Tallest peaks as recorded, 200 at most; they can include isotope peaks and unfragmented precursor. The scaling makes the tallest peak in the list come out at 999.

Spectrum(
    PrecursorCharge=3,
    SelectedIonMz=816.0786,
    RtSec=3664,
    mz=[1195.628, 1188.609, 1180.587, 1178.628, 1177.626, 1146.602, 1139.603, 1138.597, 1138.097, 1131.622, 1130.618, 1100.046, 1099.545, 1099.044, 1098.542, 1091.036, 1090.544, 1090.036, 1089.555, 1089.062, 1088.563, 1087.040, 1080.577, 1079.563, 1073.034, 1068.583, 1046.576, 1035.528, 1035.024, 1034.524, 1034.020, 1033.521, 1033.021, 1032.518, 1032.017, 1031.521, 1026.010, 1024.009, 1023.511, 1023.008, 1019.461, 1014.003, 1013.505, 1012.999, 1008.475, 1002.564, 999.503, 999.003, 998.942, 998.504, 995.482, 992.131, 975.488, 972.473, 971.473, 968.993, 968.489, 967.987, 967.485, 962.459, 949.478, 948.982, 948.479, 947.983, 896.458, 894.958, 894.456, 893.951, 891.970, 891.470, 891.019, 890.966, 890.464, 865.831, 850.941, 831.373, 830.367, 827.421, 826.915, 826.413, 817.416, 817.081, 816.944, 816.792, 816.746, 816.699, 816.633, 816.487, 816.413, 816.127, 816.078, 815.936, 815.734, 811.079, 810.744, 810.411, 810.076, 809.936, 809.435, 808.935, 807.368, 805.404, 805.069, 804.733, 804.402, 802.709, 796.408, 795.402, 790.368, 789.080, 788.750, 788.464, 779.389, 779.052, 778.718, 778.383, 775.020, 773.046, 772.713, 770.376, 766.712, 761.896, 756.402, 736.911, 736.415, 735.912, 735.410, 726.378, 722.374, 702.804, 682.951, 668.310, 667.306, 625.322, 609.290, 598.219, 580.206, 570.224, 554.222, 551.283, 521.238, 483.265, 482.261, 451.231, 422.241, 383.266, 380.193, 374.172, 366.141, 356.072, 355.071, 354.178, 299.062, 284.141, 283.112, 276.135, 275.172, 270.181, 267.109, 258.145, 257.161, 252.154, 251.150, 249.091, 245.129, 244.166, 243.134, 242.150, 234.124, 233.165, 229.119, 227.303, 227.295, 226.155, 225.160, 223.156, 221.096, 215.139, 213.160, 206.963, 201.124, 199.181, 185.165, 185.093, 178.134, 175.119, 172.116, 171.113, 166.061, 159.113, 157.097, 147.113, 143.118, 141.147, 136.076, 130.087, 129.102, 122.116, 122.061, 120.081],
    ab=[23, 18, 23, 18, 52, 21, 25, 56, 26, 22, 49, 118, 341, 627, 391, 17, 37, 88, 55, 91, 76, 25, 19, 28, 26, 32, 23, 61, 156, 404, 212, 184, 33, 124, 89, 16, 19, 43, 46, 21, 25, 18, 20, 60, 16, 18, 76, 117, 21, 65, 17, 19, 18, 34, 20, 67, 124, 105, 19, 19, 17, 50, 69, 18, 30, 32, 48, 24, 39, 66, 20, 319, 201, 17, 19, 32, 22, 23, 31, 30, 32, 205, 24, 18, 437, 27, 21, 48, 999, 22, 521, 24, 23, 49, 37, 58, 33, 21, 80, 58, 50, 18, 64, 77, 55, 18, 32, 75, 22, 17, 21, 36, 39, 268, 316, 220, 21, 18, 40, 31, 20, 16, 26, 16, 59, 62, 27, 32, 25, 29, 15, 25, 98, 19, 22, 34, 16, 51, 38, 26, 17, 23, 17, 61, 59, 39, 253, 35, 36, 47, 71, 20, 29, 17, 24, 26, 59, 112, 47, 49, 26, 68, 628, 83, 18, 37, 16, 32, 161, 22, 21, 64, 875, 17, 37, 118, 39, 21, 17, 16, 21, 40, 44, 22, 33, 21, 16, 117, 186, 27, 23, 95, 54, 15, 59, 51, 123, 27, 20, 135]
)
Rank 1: LHEATDYPWRPALTPFEFQK
Match confidence: 99%
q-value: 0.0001
Protein's organism: Homo sapiens
Fragment matches: 147.113 [y1 +K], 275.172 [y2 +Q], 422.241 [y3 +F], 551.283 [y4 +E], 795.402 [y6 +PF], 896.458 [y7 +T], 1177.626 [y10 +PAL], 808.935 [y13++ +PWR], 890.464 [y14++ +Y], 947.983 [y15++ +D], 998.504 [y16++ +T], 1098.542 [y18++ +EA], 251.150 [b2 +LH], 380.193 [b3 +E], 451.231 [b4 +A], 667.306 [b6 +TD], 830.367 [b7 +Y], 826.413 [b14++], 948.479 [b16++ +PF], 1012.999 [b17++ +E], 129.102 [y1-H2O], 130.087 [y1-NH3], 257.161 [y2-H2O], 258.145 [y2-NH3], 778.383 [y6-NH3], 1090.036 [y18-NH3++], 223.156 [a2], 810.076 [parent-H2O+++], 810.411 [parent-NH3+++], 816.078 [parent+++], 374.172 [int PFE], 521.238 [int PFEF], 120.081 [immonium F], 136.076 [immonium Y], 252.154 [b2 13C], 668.310 [b6 13C], 779.389 [y6-NH3 13C], 796.408 [y6 13C], 809.435 [y13++ 13C], 809.936 [y13++ 13C2], 810.744 [parent-NH3+++ 13C], 811.079 [parent-NH3+++ 13C2], 816.413 [parent+++ 13C], 826.915 [b14++ 13C], 827.421 [b14++ 13C2], 890.966 [y14++ 13C], 891.470 [y14++ 13C2], 891.970 [y14++ 13C3], 948.982 [b16++ 13C], 949.478 [b16++ 13C2], 999.003 [y16++ 13C], 999.503 [y16++ 13C2], 1013.505 [b17++ 13C], 1014.003 [b17++ 13C2], 1090.544 [y18-NH3++ 13C], 1091.036 [y18-NH3++ 13C2], 1099.044 [y18++ 13C], 1099.545 [y18++ 13C2], 1100.046 [y18++ 13C3], 1178.628 [y10 13C]

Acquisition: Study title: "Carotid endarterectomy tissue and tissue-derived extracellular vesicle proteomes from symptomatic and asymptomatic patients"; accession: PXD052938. This one is from Homo sapiens. Proteolysis was carried out with trypsin. Precursors were fragmented using HCD; instrument: Orbitrap Exploris 480.